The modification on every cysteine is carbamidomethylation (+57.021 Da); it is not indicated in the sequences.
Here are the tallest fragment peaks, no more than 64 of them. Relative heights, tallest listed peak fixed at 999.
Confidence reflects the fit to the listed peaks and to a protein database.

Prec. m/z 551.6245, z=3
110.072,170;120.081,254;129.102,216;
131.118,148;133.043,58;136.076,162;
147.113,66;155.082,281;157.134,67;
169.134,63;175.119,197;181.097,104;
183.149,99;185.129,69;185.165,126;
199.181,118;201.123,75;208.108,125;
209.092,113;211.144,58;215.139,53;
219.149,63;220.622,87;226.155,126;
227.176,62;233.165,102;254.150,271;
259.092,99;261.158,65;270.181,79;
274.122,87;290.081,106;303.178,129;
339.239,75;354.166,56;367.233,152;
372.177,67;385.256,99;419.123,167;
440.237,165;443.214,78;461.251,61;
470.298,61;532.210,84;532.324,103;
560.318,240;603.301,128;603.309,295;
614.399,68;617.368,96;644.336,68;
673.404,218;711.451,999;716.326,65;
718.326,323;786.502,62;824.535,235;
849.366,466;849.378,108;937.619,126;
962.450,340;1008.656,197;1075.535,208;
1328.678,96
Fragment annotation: H immonium = 110.072, Y immonium = 136.076, y1 = 175.119, b2-H2O = 208.108, b2-NH3 = 209.092, y3++ = 220.622, int(VPG) = 254.150, int(GVL) = 270.181, y2 = 303.178, int(PGVL) = 367.233, y3 = 440.237, b5-H2O = 461.251, b6-H2O = 560.318, y4 = 603.301, b7-H2O = 673.404, y5 = 718.326, y6 = 849.366, y7 = 962.450, y8 = 1075.535, y11 = 1328.678
Rank 1: QPVPGVLLMDYHQR, very strong, 99%
Monoisotopic mass: 1651.8504 Da; Mass error: +0.7 ppm; Measured neutral mass: 1651.852 Da; Order taken from the database: Q1-V3, P4-V6

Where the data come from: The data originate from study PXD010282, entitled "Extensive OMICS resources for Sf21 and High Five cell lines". Species in the dataset: Spodoptera frugiperda and Trichoplusia ni. Experimental condition: strain: Sf21; material: cells; extract: tryptic peptides, high pH reversed-phase prefractionated; method: MaxQuant Andromeda peak list, HCD FTMS. Enzyme: trypsin. The software merged each recognised isotope cluster into one peak at charge 1.